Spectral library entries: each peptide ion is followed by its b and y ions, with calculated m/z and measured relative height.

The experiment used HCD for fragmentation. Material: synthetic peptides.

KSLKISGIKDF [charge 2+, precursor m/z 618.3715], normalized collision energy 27
166.086:71 = y1
281.113:28 = y2
409.208:22 = y3
457.313:23 = b4
478.319:61 = b9^2+
535.832:100 = b10^2+
554.324:20 = y10^2+
570.397:13 = b5
666.346:36 = y6
779.430:20 = y7
827.535:86 = b8
907.525:17 = y8
1107.641:46 = y10

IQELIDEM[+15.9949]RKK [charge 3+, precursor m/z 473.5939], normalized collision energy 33
147.113:13 = y1
242.150:36 = b2
275.208:5 = y2
289.676:5 = y4^2+
371.193:24 = b3
411.711:19 = y6^2+
431.309:6 = y3
468.253:38 = y7^2+
484.277:5 = b4
524.795:35 = y8^2+
572.787:2 = b9^2+
578.344:11 = y4
589.316:100 = y9^2+
653.345:56 = y10^2+
707.387:18 = y5
822.414:46 = y6
935.498:21 = y7
1048.582:8 = y8

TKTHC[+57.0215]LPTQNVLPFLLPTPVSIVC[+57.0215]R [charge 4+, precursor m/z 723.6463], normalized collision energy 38
175.119:79 = y1
335.150:7 = y2
415.731:18 = y7^2+
434.218:13 = y3
534.269:13 = b9^2+
547.302:11 = y4
591.290:26 = b10^2+
634.334:89 = y5
640.824:42 = b11^2+
697.366:24 = b12^2+
733.403:19 = y6
741.371:31 = b6
830.455:100 = y7
838.424:10 = b7
931.503:15 = y8
932.511:9 = b16^2+
1028.556:67 = y9
1181.573:8 = b10
1280.642:8 = b11
1393.726:17 = b12

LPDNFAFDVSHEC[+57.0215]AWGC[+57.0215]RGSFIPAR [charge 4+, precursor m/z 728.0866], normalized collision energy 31
175.119:20 = y1
211.144:18 = b2
326.171:17 = b3
343.209:9 = y3
440.214:10 = b4
452.262:2 = y8^2+
560.788:19 = y10^2+
587.282:8 = b5
601.944:43 = y15^3+
622.291:3 = b11^2+
630.954:27 = y16^3+
653.827:17 = y11^2+
658.320:9 = b6
663.977:38 = y17^3+
686.812:6 = b12^2+
689.346:21 = y12^2+
702.320:27 = y18^3+
747.415:6 = y7
751.342:65 = y19^3+
769.361:66 = y13^2+
775.021:100 = y20^3+
818.685:3 = b21^3+
824.044:47 = y21^3+
833.883:60 = y14^2+
862.058:44 = y22^3+
888.730:4 = b23^3+
895.386:14 = b15^2+
900.401:73 = y23^3+
902.412:36 = y15^2+
920.415:9 = b8
932.752:40 = y24^3+
945.928:45 = y16^2+
995.462:20 = y17^2+
1052.976:17 = y18^2+
1106.515:3 = b10
1126.510:20 = y19^2+
1162.028:14 = y20^2+
1235.563:4 = y21^2+

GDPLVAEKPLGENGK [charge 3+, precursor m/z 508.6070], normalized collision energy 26
147.113:1 = y1
173.056:10 = b2
204.134:1 = y2
270.108:8 = b3
318.177:3 = y3
357.693:15 = y7^2+
383.193:6 = b4
421.740:6 = y8^2+
482.261:8 = b5
486.261:4 = y9^2+
504.241:7 = y5
521.780:43 = y10^2+
553.298:1 = b6
571.314:100 = y11^2+
617.325:4 = y6
627.856:31 = y12^2+
676.383:66 = y13^2+
682.341:1 = b7
714.378:28 = y7
842.473:3 = y8
971.516:3 = y9
1042.553:4 = y10
1141.621:3 = y11

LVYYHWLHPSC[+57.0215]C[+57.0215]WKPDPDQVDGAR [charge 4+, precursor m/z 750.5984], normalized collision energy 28
175.119:22 = y1
213.160:43 = b2
303.178:52 = y3
376.223:14 = b3
418.204:22 = y4
429.209:29 = y8^2+
517.273:12 = y5
535.249:21 = y10^2+
556.787:9 = b8^2+
599.297:6 = y11^2+
629.942:16 = y16^3+
644.301:5 = b14^3+
645.331:26 = y6
676.345:11 = b5
714.994:8 = b16^3+
760.358:6 = y7
772.352:7 = y13^2+
821.036:14 = y20^3+
852.367:8 = y14^2+
857.411:100 = y8
862.425:12 = b6
929.745:7 = y22^3+
944.409:29 = y16^2+
965.948:7 = b14^2+
975.509:17 = b7
1014.474:7 = b15^2+
1069.481:59 = y18^2+
1069.491:59 = y10
1112.568:18 = b8